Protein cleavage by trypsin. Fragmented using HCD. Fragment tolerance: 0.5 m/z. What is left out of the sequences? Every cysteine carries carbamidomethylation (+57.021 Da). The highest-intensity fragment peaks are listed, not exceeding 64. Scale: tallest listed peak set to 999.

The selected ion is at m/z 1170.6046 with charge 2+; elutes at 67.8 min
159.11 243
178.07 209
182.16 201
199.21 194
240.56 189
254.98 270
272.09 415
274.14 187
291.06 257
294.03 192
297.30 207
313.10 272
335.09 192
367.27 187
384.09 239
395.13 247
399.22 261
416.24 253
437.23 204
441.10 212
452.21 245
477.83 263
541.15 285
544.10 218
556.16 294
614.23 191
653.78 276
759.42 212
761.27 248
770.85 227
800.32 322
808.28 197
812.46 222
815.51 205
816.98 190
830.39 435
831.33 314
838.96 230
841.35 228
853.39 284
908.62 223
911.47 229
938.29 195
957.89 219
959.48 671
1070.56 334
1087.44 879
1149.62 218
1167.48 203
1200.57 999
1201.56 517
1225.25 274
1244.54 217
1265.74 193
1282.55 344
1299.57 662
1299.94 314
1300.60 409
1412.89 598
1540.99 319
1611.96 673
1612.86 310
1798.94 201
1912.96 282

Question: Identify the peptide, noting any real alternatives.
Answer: WIQDGEAQLVIQEAQVTQAGR
Match probability: 99%

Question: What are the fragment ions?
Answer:
272.09	a2
614.23	y6-17
759.42	y7
770.85	y14^2+
800.32	b7
812.46	y8-18
830.39	y8
911.47	b8-17
959.48	y9
1070.56	y10-17
1087.44	y10
1200.57	y11
1201.56	y11 iso1
1299.57	y12
1412.89	y13
1540.99	y14
1611.96	y15
1612.86	y15 iso1
1912.96	y18

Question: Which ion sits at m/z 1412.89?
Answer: mz=1412.89; ion=y13; description=the last 13 residues (LVIQEAQVTQAGR), charge 1+

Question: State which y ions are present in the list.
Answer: y7, y8, y9, y10, y11, y12, y13, y14, y15 and y18.

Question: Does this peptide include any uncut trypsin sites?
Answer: Zero.

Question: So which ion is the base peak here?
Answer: The peak at m/z 1200.57 belongs to y11, i.e. the last 11 residues (IQEAQVTQAGR), charge 1+.